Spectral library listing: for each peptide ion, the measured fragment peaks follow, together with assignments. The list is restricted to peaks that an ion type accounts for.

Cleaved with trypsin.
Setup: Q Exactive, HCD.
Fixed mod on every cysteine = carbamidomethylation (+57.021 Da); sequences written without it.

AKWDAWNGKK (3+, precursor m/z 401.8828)
84.082 (25.6) [K-17 immonium]
87.056 (5.4) [N immonium]
129.103 (100.0) [y1-18]
130.087 (5.8) [y1-17]
147.114 (12.2) [y1]
159.093 (56.9) [W immonium]
183.114 (4.8) [b2-17]
200.140 (13.3) [b2]
275.209 (3.1) [y2]
308.168 (3.2) [y5-17^2]
316.681 (3.2) [y5^2]
332.231 (12.6) [y3]
352.200 (6.6) [y6^2]
373.153 (6.9) [WDA internal]
378.203 (4.5) [y9^3]
409.713 (3.4) [y7^2]
429.248 (12.2) [y4-17]
446.275 (30.3) [y4]
494.240 (14.1) [y8-17^2]
501.248 (8.1) [b4]
502.753 (11.4) [y8^2]
566.801 (3.6) [y9^2]
572.286 (8.9) [b5]
615.329 (3.3) [y5-17]
632.354 (10.0) [y5]
703.393 (8.2) [y6]
758.366 (2.4) [b6]
818.418 (7.2) [y7]
Conf.: 99%

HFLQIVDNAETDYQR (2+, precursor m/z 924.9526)
136.076 (4.9) [Y immonium]
175.120 (12.1) [y1]
185.166 (8.5) [IV-28 internal]
213.161 (7.4) [IV internal]
242.151 (6.6) [LQ internal]
257.141 (46.8) [a2]
285.136 (100.0) [b2]
303.180 (4.2) [y2]
380.210 (44.5) [b3-18]
389.220 (9.3) [FLQ internal]
398.220 (23.3) [b3]
466.244 (31.5) [y3]
498.286 (5.4) [a4]
502.308 (3.9) [FLQI internal]
526.280 (41.2) [b4]
611.370 (11.0) [a5]
639.366 (36.8) [b5]
915.944 (13.7) [p-18^2]
916.443 (41.9) [p-17^2]
1210.541 (64.5) [y10]
1323.625 (46.2) [y11]
1383.661 (8.2) [b12]
1433.664 (8.5) [y12-18]
1434.658 (17.6) [y12-17]
1451.687 (27.7) [y12]
1564.769 (77.2) [y13]
1711.839 (16.9) [y14]
Conf.: 99%

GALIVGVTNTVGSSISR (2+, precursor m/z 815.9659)
129.066 (2.5) [b2]
175.120 (7.6) [y1]
185.165 (5.0) [IV-28 internal]
201.124 (5.4) [VT internal]
213.161 (3.5) [IV internal]
214.156 (2.6) [a3]
242.151 (63.0) [b3]
262.152 (5.9) [y2]
327.241 (16.4) [a4]
355.236 (32.8) [b4]
426.310 (11.4) [a5]
454.306 (11.9) [b5]
462.270 (4.1) [y4]
483.331 (2.5) [a6]
511.326 (8.7) [b6]
549.302 (5.3) [y5]
582.400 (4.2) [a7]
592.386 (5.3) [b7-18]
606.324 (18.0) [y6]
610.397 (5.5) [b7]
705.394 (8.6) [y7]
711.445 (2.8) [b8]
806.441 (7.5) [y8]
920.484 (20.0) [y9]
1004.509 (3.6) [y10-17]
1021.531 (52.3) [y10]
1103.577 (2.6) [y11-17]
1120.602 (17.1) [y11]
1159.614 (3.4) [y12-18]
1160.602 (5.8) [y12-17]
1177.623 (100.0) [y12]
1259.672 (3.4) [y13-17]
1276.693 (46.9) [y13]
1389.783 (3.7) [y14]
Conf.: 99%